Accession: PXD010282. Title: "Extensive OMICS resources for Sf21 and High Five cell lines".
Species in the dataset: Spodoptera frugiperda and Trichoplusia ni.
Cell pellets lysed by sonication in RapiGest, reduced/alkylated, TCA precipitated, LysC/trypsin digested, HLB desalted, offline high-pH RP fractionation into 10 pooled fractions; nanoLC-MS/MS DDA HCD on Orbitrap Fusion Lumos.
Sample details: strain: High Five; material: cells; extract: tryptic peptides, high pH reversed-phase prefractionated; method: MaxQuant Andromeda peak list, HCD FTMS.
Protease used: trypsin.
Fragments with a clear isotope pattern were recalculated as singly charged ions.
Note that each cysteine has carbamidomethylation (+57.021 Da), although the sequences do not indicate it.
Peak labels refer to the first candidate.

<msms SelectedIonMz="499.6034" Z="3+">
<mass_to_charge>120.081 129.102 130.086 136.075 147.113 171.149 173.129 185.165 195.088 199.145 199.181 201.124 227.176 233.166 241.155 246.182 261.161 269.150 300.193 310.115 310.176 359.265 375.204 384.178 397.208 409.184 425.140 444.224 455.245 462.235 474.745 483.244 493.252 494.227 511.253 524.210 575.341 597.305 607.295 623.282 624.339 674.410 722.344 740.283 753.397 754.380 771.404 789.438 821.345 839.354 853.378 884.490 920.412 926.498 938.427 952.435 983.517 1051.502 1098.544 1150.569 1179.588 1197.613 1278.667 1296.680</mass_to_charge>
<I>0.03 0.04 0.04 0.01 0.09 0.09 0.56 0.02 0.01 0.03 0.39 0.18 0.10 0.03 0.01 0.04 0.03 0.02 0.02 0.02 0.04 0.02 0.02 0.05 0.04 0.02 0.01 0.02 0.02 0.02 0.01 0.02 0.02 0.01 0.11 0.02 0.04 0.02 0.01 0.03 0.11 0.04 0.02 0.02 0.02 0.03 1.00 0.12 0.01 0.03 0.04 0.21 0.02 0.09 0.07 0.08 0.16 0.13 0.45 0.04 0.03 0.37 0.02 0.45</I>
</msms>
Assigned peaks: y1 (147.113); y2 (246.182); y3 (359.265); y5 (575.341); y6 (674.410); y7 (789.438); y8 (926.498); y9 (983.517); y10 (1098.544); y11 (1197.613); y12 (1296.680); b2 (201.124); b3 (300.193); y1-H2O (129.102); y1-NH3 (130.086); y12-H2O (1278.667); a2 (173.129); internal VV-CO (171.149); internal GH (195.088); internal VV (199.145); internal DGH (310.115); internal VDGH (409.184); internal DGHD (425.140)
Likeliest peptide: SLVVDGHDVSELVK
Match confidence: 0.99
Elemental formula: C65H109N17O23; Theoretical neutral mass: 1495.7882 Da; Precursor error: +0.1 ppm; Cleavages seen: 11 of 13; Precursor neutral mass: 1495.788 Da; Specificity: one end was not made by the enzyme; Stretches of unproven order: S1-L2, S10-E11